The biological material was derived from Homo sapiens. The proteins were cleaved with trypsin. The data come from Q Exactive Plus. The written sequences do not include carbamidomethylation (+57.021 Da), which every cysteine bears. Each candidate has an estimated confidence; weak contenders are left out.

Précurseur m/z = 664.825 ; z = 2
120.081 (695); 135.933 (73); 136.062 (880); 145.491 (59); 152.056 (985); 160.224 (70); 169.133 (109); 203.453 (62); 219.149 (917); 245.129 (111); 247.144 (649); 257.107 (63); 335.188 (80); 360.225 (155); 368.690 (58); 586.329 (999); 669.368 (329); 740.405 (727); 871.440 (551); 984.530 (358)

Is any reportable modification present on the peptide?
Yes. To be listed: phosphorylation on T6.

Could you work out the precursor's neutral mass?
The neutral mass is 1327.635 Da, from (m/z − 1.00728) × 2.

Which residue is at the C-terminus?
Arginine, i.e. R.

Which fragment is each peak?
- Imm-F, 120.081
- a(2), 219.149
- y(2)-17, 245.129
- b(2), 247.144
- y(6)-98^2+, 335.188
- b(3), 360.225
- y(5), 586.329
- y(6)-98, 669.368
- y(7)-98, 740.405
- y(8)-98, 871.440
- y(9)-98, 984.530

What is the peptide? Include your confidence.
* FVLMAT[+79.9663]PNLSR (confidence 99%)